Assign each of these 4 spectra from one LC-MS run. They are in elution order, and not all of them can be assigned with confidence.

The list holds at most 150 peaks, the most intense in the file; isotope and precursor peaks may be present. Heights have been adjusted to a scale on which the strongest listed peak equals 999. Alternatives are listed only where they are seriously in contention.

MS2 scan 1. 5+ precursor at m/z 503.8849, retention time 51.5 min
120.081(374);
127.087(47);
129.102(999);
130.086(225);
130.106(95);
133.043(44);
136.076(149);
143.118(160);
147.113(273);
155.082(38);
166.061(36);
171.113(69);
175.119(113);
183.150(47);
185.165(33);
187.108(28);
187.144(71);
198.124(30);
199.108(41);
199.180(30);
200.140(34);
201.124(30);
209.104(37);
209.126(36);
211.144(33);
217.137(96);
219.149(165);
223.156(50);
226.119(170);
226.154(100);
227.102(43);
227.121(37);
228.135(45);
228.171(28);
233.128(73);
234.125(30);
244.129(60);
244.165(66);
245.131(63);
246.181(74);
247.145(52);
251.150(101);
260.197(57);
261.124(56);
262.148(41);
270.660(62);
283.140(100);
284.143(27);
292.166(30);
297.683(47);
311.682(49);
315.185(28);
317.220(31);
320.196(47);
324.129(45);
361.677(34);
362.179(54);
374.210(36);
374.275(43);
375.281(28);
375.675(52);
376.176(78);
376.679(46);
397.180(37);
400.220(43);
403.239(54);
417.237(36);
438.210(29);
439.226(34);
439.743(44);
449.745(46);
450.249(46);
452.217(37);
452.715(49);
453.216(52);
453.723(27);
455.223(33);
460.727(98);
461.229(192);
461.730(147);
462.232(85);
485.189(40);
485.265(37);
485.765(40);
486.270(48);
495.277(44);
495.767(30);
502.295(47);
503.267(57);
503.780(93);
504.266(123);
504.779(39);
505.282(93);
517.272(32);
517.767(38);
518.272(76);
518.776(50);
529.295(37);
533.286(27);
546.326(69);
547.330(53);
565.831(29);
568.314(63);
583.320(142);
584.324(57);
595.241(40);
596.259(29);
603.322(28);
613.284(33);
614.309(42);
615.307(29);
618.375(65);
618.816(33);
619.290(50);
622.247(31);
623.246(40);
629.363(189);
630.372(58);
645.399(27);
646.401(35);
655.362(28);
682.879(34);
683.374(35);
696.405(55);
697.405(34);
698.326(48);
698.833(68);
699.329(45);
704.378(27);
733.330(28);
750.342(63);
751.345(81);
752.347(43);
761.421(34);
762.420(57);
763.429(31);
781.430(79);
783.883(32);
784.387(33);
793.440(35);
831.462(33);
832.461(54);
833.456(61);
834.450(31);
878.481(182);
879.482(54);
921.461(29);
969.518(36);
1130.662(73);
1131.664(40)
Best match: none found
Seems to contain ions of: KPEEEHLGILGPQLHADVGDKVK, 5+, precursor 502.67. Ions: 147.113 y1, 226.154 b2, 246.181 y2, 374.275 y3, 546.326 y5, 613.284 b5, 750.342 b6, 831.462 y8

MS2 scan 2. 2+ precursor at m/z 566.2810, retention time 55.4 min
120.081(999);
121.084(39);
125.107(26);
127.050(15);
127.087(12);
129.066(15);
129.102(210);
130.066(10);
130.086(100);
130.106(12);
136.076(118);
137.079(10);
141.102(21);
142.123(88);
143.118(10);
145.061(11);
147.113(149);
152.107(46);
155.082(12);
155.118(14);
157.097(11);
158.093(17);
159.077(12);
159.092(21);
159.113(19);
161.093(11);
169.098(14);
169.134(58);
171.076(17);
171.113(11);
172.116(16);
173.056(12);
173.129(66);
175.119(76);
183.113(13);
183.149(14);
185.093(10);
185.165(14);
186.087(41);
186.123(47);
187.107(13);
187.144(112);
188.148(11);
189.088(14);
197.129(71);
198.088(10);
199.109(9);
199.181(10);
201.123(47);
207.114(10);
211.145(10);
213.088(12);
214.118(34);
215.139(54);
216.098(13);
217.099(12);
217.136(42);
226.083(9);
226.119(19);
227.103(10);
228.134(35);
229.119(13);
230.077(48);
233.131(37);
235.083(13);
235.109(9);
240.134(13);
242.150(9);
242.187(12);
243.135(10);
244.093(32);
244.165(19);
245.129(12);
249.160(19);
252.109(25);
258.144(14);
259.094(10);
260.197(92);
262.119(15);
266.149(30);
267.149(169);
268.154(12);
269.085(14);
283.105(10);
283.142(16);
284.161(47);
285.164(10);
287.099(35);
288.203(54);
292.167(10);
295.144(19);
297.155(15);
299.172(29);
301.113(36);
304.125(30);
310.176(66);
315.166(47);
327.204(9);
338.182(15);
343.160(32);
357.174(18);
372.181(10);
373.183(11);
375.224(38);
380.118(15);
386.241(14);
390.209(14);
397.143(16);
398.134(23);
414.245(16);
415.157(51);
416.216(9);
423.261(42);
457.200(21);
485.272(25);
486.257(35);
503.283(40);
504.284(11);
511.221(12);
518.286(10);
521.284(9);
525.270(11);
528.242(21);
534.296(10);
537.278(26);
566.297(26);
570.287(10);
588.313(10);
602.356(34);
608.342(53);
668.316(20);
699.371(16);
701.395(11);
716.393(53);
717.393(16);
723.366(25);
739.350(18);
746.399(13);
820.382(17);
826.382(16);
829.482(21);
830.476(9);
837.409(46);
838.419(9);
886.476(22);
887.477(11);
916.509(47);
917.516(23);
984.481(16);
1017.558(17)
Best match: DGNVDIEELK
Confidence: 0.55
Other possibilities: another sequence or form (confidence 0.45)
Fragment matches: 129.102 y1-H2O, 147.113 y1, 130.086 y1-NH3, 260.197 y2, 287.099 b3, 269.085 b3-H2O, 746.399 y6, 130.106 y1-H2O 13C, 173.056 b2, 242.187 y2-H2O, 145.061 a2, 518.286 y4

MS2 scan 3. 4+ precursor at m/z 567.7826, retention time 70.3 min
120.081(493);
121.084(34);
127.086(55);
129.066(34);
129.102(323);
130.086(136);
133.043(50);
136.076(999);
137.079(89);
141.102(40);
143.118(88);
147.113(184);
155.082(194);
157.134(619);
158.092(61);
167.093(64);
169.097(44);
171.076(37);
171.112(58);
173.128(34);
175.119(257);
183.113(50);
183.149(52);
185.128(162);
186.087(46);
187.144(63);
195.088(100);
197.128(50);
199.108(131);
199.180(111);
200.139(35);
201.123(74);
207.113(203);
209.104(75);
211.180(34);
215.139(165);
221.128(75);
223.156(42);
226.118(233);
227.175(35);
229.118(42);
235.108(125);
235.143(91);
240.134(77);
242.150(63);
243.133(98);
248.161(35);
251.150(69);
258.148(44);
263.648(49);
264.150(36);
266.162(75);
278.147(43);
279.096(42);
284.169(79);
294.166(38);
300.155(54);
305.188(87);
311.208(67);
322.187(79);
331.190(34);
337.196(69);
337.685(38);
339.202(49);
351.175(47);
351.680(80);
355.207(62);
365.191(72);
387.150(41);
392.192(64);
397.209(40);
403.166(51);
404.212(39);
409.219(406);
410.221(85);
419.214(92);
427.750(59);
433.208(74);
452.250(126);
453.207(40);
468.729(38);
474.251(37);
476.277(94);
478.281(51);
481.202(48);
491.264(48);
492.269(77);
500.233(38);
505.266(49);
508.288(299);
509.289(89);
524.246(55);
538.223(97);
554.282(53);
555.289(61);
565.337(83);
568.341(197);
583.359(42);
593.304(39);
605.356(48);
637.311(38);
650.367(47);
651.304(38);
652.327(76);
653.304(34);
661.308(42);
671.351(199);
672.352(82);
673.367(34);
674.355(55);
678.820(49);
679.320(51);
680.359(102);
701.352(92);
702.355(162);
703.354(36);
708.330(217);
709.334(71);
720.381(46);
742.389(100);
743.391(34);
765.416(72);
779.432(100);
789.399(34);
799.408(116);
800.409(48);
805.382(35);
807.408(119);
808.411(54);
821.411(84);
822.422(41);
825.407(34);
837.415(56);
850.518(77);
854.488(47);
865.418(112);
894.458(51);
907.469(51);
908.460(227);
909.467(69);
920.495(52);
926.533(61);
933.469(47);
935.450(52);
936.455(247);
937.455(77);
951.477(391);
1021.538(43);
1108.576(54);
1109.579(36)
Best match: LEC[Carbamidomethyl]LHKQDFANLGAYVSFR
Confidence: 0.90
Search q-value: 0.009
Fragment matches: 136.076 imm Y, 120.081 imm F, 409.219 y3, 508.288 y4, 175.119 y1, 671.351 y5, 215.139 a2, 799.408 y7, 742.389 y6, 243.133 b2, 137.079 imm Y 13C, 509.289 y4 13C, 410.221 y3 13C, 672.352 y5 13C, 322.187 y2, 392.192 y3-NH3, 242.150 int. LGA, 158.092 y1-NH3, 679.320 b11++ 13C, 403.166 b3, 133.043 imm C(cam), 678.820 b11++, 800.409 y7 13C, 491.264 y4-NH3, 121.084 imm F 13C, 743.391 y6 13C, 653.304 b5

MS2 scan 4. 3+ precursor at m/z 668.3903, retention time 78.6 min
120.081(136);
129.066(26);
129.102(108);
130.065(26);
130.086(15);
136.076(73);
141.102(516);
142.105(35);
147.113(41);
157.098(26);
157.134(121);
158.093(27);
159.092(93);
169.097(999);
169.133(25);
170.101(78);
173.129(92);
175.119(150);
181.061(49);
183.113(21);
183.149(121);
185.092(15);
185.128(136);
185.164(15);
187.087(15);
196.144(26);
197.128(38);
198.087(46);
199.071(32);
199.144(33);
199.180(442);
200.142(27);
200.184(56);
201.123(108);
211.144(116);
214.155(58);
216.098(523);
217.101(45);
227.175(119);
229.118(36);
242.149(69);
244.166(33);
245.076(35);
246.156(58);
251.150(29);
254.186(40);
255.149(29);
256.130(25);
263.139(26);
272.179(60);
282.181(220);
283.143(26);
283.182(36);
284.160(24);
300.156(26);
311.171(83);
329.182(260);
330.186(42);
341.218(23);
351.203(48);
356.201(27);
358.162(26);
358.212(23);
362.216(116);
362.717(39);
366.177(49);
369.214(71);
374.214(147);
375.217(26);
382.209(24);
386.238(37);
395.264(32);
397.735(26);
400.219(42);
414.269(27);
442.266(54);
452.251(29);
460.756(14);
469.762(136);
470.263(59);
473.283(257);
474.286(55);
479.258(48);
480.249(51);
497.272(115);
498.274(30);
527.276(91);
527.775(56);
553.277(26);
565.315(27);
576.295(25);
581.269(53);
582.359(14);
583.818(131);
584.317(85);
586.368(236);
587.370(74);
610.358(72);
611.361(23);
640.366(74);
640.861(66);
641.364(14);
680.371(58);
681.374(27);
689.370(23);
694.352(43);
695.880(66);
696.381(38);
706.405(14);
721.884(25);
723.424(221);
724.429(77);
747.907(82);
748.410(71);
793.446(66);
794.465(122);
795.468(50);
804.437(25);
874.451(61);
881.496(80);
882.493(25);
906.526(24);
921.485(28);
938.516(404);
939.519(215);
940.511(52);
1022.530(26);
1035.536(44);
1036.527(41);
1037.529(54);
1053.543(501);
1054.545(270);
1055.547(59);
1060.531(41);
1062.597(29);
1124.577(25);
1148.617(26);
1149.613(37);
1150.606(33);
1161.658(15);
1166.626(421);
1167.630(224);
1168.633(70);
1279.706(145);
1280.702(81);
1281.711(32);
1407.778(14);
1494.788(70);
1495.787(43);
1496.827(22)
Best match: unknown

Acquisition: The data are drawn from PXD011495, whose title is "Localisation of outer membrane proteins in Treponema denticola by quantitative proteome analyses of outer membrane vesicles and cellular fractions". Source species: Treponema denticola ATCC 35405. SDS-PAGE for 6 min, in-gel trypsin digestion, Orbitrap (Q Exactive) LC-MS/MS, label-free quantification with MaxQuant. Recorded for this sample: strain: ATCC 35405. Digestion was done with trypsin. Mass spectrometer used: Q Exactive.